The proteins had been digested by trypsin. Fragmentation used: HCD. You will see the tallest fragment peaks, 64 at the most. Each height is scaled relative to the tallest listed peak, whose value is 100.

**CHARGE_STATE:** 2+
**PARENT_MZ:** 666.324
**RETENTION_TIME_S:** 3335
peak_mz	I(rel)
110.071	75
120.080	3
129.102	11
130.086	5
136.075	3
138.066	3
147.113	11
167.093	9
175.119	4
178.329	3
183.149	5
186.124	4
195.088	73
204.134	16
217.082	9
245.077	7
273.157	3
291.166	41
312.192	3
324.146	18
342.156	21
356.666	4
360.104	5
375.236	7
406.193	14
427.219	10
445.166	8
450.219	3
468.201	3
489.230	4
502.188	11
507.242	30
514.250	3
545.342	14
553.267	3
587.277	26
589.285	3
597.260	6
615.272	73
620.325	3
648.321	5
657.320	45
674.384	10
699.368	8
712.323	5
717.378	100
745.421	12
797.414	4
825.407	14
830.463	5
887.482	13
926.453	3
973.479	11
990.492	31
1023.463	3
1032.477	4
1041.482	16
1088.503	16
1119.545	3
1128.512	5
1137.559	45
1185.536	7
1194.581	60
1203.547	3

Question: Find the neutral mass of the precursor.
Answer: (m/z − 1.00728) × 2 = 1330.633 Da.

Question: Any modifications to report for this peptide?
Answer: Nope.

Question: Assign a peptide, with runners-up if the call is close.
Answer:
1. HGFCGIPITDSGK (0.99)

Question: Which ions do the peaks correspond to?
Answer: 110.071 = immonium H, 120.080 = immonium F, 129.102 = y1-H2O, 130.086 = y1-NH3, 147.113 = y1, 167.093 = a2, 186.124 = y2-H2O, 195.088 = b2, 204.134 = y2, 217.082 = int(TD), 273.157 = y3-H2O, 291.166 = y3, 312.192 = int(PIT), 324.146 = b3-H2O, 342.156 = b3, 356.666 = b7²⁺, 406.193 = y4, 427.219 = int(PITD), 445.166 = b4, 489.230 = y5-H2O, 502.188 = b5, 507.242 = y5, 514.250 = int(PITDS), 587.277 = a6, 589.285 = y12-NH3²⁺, 597.260 = b6-H2O, 615.272 = b6, 620.325 = y6, 657.320 = p-H2O²⁺, 699.368 = y7-H2O, 712.323 = b7, 717.378 = y7, 797.414 = a8, 825.407 = b8, 830.463 = y8, 887.482 = y9, 926.453 = b9, 990.492 = y10, 1023.463 = b10-H2O, 1041.482 = b10, 1119.545 = y11-H2O, 1128.512 = b11, 1137.559 = y11, 1185.536 = b12, 1194.581 = y12

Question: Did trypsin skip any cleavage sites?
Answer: There are none.